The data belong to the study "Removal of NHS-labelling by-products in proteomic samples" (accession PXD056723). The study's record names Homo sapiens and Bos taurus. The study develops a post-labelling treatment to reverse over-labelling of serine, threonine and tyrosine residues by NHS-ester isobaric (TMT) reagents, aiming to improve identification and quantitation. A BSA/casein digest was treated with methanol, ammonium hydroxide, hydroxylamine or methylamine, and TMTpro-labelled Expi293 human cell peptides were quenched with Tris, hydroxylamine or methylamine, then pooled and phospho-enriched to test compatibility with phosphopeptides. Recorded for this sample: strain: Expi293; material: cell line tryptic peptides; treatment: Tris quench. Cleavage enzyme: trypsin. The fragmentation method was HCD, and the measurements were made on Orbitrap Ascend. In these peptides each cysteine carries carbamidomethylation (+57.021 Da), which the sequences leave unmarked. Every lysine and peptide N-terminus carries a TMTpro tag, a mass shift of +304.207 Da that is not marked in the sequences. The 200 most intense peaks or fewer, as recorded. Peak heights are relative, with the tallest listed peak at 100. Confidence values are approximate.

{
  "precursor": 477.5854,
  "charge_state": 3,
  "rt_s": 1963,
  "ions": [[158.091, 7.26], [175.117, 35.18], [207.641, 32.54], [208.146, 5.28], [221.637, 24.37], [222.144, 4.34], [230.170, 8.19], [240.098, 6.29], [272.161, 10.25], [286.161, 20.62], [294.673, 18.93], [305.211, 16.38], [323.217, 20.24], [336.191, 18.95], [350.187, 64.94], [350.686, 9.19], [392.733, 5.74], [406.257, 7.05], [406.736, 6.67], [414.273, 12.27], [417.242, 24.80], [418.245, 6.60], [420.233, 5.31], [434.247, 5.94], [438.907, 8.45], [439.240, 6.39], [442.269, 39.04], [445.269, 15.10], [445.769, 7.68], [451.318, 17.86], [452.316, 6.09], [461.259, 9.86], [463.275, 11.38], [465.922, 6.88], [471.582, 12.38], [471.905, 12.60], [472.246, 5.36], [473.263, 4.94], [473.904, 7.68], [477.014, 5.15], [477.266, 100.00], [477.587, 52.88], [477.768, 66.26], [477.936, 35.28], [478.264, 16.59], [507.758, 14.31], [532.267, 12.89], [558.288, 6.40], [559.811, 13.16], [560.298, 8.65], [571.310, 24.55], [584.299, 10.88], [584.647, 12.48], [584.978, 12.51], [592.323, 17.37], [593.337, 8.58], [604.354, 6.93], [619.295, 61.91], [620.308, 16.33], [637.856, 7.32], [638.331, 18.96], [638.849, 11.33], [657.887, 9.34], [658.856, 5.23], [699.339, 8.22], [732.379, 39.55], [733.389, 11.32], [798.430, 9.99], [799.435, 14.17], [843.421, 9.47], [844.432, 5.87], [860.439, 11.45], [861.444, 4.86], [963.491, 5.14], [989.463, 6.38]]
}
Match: HEQISDLER
Assignment confidence: 0.99
Modifications: only the fixed ones
Precursor mass error: -9.9 ppm
Precursor neutral mass: 1429.734 Da
Residues the ladder does not order: L7-E8
Interpreted peaks: 158.09 (y1-NH3) | 175.12 (y1) | 221.64 (b1++) | 286.16 (b2++) | 305.21 (whole tag) | 350.19 (b3++) | 350.69 (b3++ isotope) | 414.27 (a1) | 417.24 (y3) | 418.25 (y3 isotope) | 442.27 (b1) | 471.58 (precursor-H2O+++) | 471.91 (precursor-NH3+++) | 477.59 (precursor+++) | 507.76 (b6++) | 532.27 (y4) | 571.31 (b2) | 619.30 (y5) | 620.31 (b8-NH3++) | 732.38 (y6) | 733.39 (y6 isotope) | 860.44 (y7) | 861.44 (y7 isotope)